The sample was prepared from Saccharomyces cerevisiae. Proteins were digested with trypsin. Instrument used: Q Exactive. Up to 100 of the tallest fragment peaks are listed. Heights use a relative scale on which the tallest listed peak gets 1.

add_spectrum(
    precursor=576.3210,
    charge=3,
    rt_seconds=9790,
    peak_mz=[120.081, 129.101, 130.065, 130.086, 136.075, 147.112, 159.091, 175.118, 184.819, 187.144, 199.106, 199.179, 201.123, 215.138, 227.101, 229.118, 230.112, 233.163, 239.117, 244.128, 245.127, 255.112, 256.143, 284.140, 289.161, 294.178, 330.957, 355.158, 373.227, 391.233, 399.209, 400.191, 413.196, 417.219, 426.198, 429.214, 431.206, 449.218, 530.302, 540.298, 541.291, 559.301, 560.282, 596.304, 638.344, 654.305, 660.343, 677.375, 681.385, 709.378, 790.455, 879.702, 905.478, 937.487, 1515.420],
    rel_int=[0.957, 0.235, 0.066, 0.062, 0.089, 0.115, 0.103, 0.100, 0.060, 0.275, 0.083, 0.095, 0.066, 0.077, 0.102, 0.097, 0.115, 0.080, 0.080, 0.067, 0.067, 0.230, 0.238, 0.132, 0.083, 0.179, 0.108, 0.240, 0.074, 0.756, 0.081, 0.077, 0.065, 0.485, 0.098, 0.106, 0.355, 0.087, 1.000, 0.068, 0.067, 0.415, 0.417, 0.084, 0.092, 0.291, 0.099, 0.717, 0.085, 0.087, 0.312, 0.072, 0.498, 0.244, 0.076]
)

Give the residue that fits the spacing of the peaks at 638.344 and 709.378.
The two peaks differ by 71.034; this matches alanine (A), residue mass 71.037.

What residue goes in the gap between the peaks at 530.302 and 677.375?
The difference is 147.073, which corresponds to phenylalanine (F), residue mass 147.068.

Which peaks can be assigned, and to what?
530.302 y4, 120.081 F immonium, 677.375 y5, 905.478 y7, 417.219 y3, 790.455 y6, 654.305 internal PEQALD, 937.487 b9, 355.158 internal PEQ, 227.101 internal PE, 175.118 y1, 660.343 y5-NH3, 426.198 internal PEQA, 229.118 internal LD, 638.344 b6, 709.378 b7, 681.385 a7, 289.161 y2, 199.106 internal PE-CO, 399.209 y3-H2O, 400.191 y3-NH3, 201.123 internal LD-CO

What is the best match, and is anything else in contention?
LGLPEQALDLFLQNR (99%)

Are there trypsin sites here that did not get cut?
Missed sites: 0.

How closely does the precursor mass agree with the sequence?
The error is -0.1 ppm, given a calculated m/z of 576.3211.

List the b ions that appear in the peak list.
b6, b7 and b9.